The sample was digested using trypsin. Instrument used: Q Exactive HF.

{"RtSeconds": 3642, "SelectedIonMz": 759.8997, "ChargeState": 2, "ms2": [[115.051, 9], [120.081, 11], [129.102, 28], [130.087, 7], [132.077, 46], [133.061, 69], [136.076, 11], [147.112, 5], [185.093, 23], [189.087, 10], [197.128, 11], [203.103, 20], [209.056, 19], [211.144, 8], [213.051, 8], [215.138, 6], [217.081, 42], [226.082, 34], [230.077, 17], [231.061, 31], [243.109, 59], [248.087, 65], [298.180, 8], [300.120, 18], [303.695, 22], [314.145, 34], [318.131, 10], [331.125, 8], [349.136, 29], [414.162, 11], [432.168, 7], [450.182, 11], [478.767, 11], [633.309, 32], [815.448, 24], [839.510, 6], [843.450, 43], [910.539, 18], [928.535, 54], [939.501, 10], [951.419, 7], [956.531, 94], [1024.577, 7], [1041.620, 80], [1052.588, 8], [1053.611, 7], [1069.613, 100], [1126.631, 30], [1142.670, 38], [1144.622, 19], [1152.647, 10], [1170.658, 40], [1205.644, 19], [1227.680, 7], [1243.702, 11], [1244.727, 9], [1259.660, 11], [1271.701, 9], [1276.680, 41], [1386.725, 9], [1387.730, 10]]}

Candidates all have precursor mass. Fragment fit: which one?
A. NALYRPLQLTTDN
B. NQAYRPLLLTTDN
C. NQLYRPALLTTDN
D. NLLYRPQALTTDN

Candidate B, NQAYRPLLLTTDN.

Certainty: 0.99
What each peak is: 115.05: y1-H2O | 133.06: y1 | 136.08: imm(Y) | 185.09: internal TT-H2O | 189.09: internal TD-CO | 197.13: internal LT-H2O | 203.10: internal TT | 211.14: internal PL | 215.14: internal LT | 217.08: internal TD | 226.08: b2-NH3 | 230.08: y2-H2O | 231.06: y2-NH3 | 243.11: b2 | 248.09: y2 | 300.12: internal TTD-H2O | 314.15: b3 | 318.13: internal TTD | 331.13: y3-H2O | 349.14: y3 | 432.17: y4-H2O | 450.18: y4 | 478.77: b8^2+ | 633.31: b5 | 815.45: a7 | 843.45: b7 | 928.54: a8 | 939.50: b8-NH3 | 956.53: b8 | 1024.58: y9-H2O | 1041.62: a9 | 1052.59: b9-NH3 | 1069.61: b9 | 1142.67: a10 | 1152.65: b10-H2O | 1170.66: b10 | 1205.64: y10 | 1259.66: y11-NH3 | 1271.70: b11 | 1276.68: y11 | 1386.73: b12 | 1387.73: y12-NH3